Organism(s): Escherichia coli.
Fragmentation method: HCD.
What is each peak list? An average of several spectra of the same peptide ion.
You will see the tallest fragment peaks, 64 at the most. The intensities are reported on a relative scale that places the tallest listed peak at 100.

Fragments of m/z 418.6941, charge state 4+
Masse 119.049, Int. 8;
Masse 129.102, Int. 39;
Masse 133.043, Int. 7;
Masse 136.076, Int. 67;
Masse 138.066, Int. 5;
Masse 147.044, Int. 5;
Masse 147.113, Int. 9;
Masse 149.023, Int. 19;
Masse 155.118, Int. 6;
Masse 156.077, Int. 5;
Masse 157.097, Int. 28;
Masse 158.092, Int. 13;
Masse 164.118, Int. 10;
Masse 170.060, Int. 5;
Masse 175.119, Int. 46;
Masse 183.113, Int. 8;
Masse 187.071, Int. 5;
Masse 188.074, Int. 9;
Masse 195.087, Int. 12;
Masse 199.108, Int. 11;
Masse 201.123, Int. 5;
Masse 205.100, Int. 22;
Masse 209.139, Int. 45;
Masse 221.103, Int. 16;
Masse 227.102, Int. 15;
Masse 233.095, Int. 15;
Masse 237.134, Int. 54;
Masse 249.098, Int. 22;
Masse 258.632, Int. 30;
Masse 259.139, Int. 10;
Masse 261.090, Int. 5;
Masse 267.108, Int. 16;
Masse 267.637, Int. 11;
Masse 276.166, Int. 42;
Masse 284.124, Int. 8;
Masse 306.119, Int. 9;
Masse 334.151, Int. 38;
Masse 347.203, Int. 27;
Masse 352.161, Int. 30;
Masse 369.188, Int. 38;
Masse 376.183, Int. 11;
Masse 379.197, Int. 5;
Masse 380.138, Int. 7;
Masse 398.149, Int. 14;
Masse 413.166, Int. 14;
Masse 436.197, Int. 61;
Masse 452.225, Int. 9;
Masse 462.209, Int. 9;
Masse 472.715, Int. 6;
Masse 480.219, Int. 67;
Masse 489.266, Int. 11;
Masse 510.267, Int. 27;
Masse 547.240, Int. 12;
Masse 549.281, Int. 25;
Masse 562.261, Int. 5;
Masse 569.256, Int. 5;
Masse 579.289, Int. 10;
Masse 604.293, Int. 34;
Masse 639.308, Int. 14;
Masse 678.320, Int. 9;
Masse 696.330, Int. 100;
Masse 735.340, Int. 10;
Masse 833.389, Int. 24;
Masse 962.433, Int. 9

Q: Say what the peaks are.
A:
* 175.119 = y1
* 276.166 = y2
* 347.203 = y3
* 510.267 = y4
* 639.308 = y5
* 696.330 = y6
* 833.389 = y7
* 962.433 = y8
* 547.240 = y9²⁺
* 237.134 = b2
* 352.161 = b3
* 480.219 = b4
* 579.289 = b5
* 158.092 = y1-NH3
* 259.139 = y2-NH3
* 678.320 = y6-H2O
* 472.715 = y8-H2O²⁺
* 334.151 = b3-H2O
* 462.209 = b4-H2O
* 562.261 = b5-NH3
* 209.139 = a2
* 452.225 = a4
* 187.071 = internal GE
* 195.087 = internal HG
* 233.095 = internal ME-CO
* 249.098 = internal EH-H2O
* 261.090 = internal ME
* 267.108 = internal EH
* 380.138 = internal MEH-H2O
* 398.149 = internal MEH
* 136.076 = Imm-Y

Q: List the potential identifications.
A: HVDQVMEHGEYATR (99%)

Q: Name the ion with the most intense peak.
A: Peak at m/z 696.330, assigned y6: the last 6 residues (GEYATR), charge 1+.

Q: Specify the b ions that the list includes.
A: b2, b3, b4 and b5.

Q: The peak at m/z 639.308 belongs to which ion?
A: Peak m/z 639.308 -> y5: the last 5 residues (EYATR), charge 1+.